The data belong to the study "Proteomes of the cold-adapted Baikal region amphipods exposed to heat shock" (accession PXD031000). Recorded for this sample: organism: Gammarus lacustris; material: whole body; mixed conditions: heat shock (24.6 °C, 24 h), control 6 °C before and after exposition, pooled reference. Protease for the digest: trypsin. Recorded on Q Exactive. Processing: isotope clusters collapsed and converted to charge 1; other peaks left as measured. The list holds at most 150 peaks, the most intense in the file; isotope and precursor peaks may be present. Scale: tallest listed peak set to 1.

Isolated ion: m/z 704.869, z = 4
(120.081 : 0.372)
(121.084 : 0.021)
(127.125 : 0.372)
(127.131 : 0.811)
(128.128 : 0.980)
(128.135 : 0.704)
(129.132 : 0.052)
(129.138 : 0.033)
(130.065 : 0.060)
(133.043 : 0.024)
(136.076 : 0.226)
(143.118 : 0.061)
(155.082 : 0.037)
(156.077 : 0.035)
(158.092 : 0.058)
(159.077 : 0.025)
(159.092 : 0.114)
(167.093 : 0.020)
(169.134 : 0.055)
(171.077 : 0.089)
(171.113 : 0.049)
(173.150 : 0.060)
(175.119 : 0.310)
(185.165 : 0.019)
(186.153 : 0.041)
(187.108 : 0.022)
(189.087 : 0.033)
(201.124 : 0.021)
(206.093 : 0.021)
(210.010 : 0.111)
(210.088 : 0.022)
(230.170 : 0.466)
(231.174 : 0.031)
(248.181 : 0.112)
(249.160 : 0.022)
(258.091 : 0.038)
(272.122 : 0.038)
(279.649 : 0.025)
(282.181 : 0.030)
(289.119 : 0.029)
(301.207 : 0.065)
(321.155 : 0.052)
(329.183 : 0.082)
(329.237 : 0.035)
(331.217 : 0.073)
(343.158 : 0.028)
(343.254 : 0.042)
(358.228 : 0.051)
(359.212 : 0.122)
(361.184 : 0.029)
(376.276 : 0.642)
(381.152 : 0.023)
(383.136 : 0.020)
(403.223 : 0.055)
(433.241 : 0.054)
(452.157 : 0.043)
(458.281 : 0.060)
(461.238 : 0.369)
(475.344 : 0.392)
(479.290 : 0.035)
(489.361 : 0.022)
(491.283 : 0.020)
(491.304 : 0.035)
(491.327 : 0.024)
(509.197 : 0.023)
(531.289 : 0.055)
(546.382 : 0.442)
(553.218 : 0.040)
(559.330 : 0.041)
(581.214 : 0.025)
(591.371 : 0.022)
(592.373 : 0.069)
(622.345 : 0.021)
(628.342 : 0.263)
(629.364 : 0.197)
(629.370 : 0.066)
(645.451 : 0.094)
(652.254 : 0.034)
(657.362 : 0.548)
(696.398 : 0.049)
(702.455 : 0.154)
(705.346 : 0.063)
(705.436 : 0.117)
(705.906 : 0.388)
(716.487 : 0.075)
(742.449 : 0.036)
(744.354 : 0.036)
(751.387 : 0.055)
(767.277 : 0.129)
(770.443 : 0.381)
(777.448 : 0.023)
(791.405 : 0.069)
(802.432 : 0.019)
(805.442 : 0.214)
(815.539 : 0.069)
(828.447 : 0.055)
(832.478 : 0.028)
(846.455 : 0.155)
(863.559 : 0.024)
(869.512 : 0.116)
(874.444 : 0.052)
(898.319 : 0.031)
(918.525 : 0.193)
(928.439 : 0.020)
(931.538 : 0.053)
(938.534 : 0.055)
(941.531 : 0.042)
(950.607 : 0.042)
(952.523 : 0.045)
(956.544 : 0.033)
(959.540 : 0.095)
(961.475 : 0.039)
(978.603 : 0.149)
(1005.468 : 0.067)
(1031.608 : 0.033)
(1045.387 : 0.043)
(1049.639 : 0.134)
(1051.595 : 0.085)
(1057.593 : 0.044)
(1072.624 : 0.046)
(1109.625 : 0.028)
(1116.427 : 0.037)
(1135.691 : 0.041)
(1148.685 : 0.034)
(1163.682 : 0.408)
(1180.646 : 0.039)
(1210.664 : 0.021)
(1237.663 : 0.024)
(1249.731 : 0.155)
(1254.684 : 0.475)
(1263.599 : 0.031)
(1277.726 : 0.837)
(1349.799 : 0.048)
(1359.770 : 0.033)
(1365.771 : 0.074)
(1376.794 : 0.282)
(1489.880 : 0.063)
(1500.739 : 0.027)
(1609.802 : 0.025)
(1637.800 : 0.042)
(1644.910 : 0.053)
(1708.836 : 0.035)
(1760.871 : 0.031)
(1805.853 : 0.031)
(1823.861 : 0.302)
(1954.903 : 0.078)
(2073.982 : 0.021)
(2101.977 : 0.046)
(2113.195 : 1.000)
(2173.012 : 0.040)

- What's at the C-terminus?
  Arginine [R].

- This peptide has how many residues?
  It contains 22 residues.

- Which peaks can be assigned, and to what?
  175.119: y1, 361.184: y3, 531.289: y5, 628.342: y6, 791.405: y7, 702.455: b2, 815.539: b3, 978.603: b4, 1049.639: b5, 1163.682: b6, 1277.726: b7, 1376.794: b8, 1489.880: b9, 158.092: y1-NH3, 874.444: y8-CH4SO, 1263.599: y13-CH4SO, 1359.770: b8-NH3, 950.607: a4, 1135.691: a6, 1249.731: a7, 136.076: Imm-Y, 230.170: intact tag, 127.125: reporter ion, 127.131: reporter ion, 128.128: reporter ion, 128.135: reporter ion, 129.132: reporter ion, 129.138: reporter ion, 231.174: intact tag 13C

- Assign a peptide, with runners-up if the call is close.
  (tmt)-K(tmt)DLYANNVLSGGSTM(ox)YPGIADR [confident, 99%]

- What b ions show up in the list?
  b2, b3, b4, b5, b6, b7, b8 and b9.

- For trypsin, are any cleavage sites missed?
  Yes, 1; the enzyme did not cut after K1.

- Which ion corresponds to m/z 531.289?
  At m/z 531.289: y5, corresponding to the last 5 residues (GIADR), charge 1+.

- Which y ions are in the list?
  y1, y3, y5, y6 and y7.